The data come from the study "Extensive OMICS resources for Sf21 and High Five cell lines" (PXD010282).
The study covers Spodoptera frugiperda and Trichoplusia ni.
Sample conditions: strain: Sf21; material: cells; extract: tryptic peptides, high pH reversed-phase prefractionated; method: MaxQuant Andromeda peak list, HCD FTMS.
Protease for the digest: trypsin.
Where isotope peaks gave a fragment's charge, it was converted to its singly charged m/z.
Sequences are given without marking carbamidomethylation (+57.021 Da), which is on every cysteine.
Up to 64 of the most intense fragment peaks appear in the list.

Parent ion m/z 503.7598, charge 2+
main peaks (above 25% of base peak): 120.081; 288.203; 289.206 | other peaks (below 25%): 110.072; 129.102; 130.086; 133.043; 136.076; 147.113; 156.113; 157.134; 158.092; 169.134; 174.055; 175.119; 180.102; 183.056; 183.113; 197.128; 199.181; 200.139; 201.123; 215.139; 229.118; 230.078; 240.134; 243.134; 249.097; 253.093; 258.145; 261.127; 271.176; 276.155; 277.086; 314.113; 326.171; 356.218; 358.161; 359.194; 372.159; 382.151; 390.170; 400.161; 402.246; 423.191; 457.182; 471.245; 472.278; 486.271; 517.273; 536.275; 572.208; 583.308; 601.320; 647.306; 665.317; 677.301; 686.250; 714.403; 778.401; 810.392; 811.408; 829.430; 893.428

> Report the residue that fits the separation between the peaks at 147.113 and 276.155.
The difference is 129.042, which corresponds to glutamate (E), residue mass 129.043.

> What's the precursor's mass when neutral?
Applying (m/z − 1.00728) × 2 yields 1005.505 Da.

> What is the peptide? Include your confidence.
IDIELM(ox)EK
Posterior probability: 0.99
Lower-ranked matches: none

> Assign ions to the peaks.
129.102 (y1-H2O) | 130.086 (y1-NH3) | 147.113 (y1) | 201.123 (a2) | 229.118 (b2) | 258.145 (y2-H2O) | 276.155 (y2) | 359.194 (y3-CH4SO) | 423.191 (y3) | 471.245 (b4) | 472.278 (y4-CH4SO) | 536.275 (y4) | 601.320 (y5-CH4SO) | 647.306 (y5-H2O) | 665.317 (y5) | 714.403 (y6-CH4SO) | 778.401 (y6) | 829.430 (y7-CH4SO) | 893.428 (y7)

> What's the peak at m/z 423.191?
At m/z 423.191 the ion is y3, which denotes the last 3 residues (MEK), charge 1+.

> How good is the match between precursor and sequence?
Calculation gives m/z 503.7599, hence an error of -0.2 ppm.

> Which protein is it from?
Uncharacterized protein LOC118275337 (LOC118275337, A0A9R0DDE1, Spodoptera frugiperda), residues 1384 to 1391 (not unique: other genes encoding it, 1).